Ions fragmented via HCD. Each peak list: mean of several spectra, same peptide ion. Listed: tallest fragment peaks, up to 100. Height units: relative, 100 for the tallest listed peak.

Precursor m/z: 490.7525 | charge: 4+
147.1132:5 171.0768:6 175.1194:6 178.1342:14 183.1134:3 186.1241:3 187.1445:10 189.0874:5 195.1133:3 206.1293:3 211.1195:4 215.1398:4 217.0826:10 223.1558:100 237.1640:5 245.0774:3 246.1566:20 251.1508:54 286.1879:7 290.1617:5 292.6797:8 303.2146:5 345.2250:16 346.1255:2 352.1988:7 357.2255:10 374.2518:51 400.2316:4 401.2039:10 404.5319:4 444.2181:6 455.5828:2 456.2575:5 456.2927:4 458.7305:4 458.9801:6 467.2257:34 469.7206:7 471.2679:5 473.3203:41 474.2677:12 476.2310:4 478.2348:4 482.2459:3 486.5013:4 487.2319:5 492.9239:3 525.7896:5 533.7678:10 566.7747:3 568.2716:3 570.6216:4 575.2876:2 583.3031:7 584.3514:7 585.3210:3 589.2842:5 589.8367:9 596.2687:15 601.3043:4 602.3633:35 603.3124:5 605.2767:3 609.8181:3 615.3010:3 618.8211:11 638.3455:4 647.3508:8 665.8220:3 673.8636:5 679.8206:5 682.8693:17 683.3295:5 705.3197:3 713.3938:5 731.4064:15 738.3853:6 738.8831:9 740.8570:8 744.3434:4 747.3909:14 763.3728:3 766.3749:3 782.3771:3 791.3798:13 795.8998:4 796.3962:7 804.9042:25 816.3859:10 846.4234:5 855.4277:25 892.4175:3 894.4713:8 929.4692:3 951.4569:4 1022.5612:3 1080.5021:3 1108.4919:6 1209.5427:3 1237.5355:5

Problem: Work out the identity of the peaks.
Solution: 147.1132 -> y1, 303.2146 -> y2, 374.2518 -> y3, 473.3203 -> y4, 237.1640 -> y4^2, 602.3633 -> y5, 731.4064 -> y6, 894.4713 -> y7, 1022.5612 -> y8, 589.8367 -> y9^2, 647.3508 -> y10^2, 682.8693 -> y11^2, 455.5828 -> y11^3, 747.3909 -> y12^2, 804.9042 -> y13^2, 855.4277 -> y14^2, 570.6216 -> y14^3, 251.1508 -> b2, 352.1988 -> b3, 467.2257 -> b4, 596.2687 -> b5, 469.7206 -> b8^2, 533.7678 -> b9^2, 615.3010 -> b10^2, 679.8206 -> b11^2, 744.3434 -> b12^2, 286.1879 -> y2-17, 357.2255 -> y3-17, 456.2927 -> y4-17, 584.3514 -> y5-18, 292.6797 -> y5-18^2, 713.3938 -> y6-18, 638.3455 -> y10-18^2, 673.8636 -> y11-18^2, 738.3853 -> y12-18^2, 738.8831 -> y12-17^2, 795.8998 -> y13-18^2, 796.3962 -> y13-17^2, 846.4234 -> y14-18^2, 223.1558 -> a2, 568.2716 -> a5, 486.5013 -> prec-17^4, 187.1445 -> internal IT-28, 189.0874 -> internal TD-28, 215.1398 -> internal IT, 217.0826 -> internal TD, 245.0774 -> internal DE, 346.1255 -> internal TDE, 400.2316 -> internal DRK, 456.2575 -> internal EVAR, 471.2679 -> internal ADRK

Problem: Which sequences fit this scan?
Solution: HITDEADRKYEEVARK [99%]

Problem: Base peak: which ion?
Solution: The peak at m/z 223.1558 comes from a2, that is, the first 2 residues (HI), charge 1+, minus CO.

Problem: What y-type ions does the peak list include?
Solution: y1, y2, y3, y4, y5, y6, y7, y8, y9, y10, y11, y12, y13 and y14.

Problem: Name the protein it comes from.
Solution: Tropomyosin alpha-4 chain (Tpm4, Q6IRU2), residues 117 to 132.

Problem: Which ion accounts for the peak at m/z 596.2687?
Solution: The ion at m/z 596.2687 is b5, corresponding to the first 5 residues (HITDE), charge 1+.